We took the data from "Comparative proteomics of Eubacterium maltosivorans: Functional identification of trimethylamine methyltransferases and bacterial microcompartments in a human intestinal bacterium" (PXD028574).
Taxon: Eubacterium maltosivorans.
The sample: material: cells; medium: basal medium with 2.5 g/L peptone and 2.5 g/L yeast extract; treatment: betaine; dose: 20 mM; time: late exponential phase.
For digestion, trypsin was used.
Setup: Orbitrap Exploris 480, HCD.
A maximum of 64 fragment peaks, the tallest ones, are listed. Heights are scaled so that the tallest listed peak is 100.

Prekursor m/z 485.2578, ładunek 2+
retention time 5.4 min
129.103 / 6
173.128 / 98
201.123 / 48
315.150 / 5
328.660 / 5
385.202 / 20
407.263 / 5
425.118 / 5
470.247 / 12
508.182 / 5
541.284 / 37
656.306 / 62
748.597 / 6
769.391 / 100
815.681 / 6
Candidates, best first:
1. TVIDASHAR (prob. 99%)
Molecular formula: C40H68N14O14 | Monoisotopic mass: 968.5039 Da | Error: -3.0 ppm | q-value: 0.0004 | Organism: Eubacterium maltosivorans | Measured neutral mass: 968.501 Da | Residues the ladder does not order: T1-V2, S6-R9
Peak labels: 470.247 y4+, 541.284 y5+, 656.306 y6+, 328.660 y6++, 769.391 y7+, 385.202 y7++, 201.123 b2+, 173.128 a2+